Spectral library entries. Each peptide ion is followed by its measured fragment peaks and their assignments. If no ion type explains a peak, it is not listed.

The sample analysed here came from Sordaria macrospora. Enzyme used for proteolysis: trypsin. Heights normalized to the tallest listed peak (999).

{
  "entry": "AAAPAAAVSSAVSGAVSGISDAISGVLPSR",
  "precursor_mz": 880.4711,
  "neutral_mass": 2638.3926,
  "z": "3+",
  "MZ": [214.12,240.13,311.17,342.18,359.20,382.21,410.24,453.24,472.29,497.27,524.28,571.36,623.35,628.38,710.39,715.41,779.40,797.41,828.49,850.45,868.46,899.53,967.52,1014.56,1093.55,1101.59,1111.58,1164.60,1182.61,1214.67,1271.69,1281.68,1358.72,1407.73,1457.80],
  "RelativeIntensity": [74,119,172,75,999,135,94,231,638,53,233,60,279,568,69,808,37,58,361,78,84,308,113,329,121,787,38,47,219,135,353,90,493,39,81],
  "assignment": ["b3","internal-AAP","b4","y3-NH3","y3","b5","internal-PAAAV","b6","y4","internal-PAAAVS","b7","y5","b8","y6","b9","y7","b10-H2O","b10","y8","b11-H2O","b11","y9","b12","y10","b14-H2O","y11","b14","b15-H2O","b15","y12","y13","b16","y14","b18-H2O","y15"]
}
Estimated confidence: firm

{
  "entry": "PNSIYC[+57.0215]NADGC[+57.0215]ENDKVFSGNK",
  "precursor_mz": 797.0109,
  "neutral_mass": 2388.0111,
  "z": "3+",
  "MZ": [173.13,184.11,201.12,202.08,212.10,261.16,275.08,281.12,299.13,315.17,318.18,324.10,384.22,394.21,395.20,405.21,412.22,552.28,651.35,677.80,735.31,779.44,989.40,1008.50,1354.59,1469.63,1540.64],
  "RelativeIntensity": [73,257,64,53,999,106,65,469,908,56,199,86,223,269,57,418,208,698,410,83,86,188,118,92,585,118,80],
  "assignment": ["internal-SI-CO","a2","internal-SI","internal-NS","b2","y2","internal-C[+57.0215]N","b3-H2O","b3","internal-NSI","y3","internal-YC[+57.0215]","a4","b4-H2O","b4-NH3","y4","b4","y5","y6","y12++","b6","y7","y17++","y9","y12","y13","y14"]
}
Estimated confidence: firm

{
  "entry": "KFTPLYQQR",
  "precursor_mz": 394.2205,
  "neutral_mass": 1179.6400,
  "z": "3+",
  "MZ": [84.04,84.08,86.10,101.07,120.08,136.08,158.09,175.12,183.15,211.14,276.17,286.15,292.13,297.65,303.18,360.19,377.22,413.22,414.21,431.23,446.27,456.26,474.27,569.34,570.33,577.27,587.36,594.30,707.39],
  "RelativeIntensity": [84,248,591,42,91,999,30,214,37,35,62,113,35,29,251,27,318,100,218,609,24,90,227,128,25,149,232,972,25],
  "assignment": ["imm. Q-NH3","imm. K-NH3","imm. L/I","imm. Q","imm. F","imm. Y","y1-NH3","y1","internal-PL-CO","internal-PL","b2","y2-NH3","internal-YQ","y4++","y2","b3-NH3","b3","y3-H2O","y3-NH3","y3","a4","b4-H2O","b4","b5-H2O","b5-NH3","y4-NH3","b5","y4","y5"]
}
Estimated confidence: firm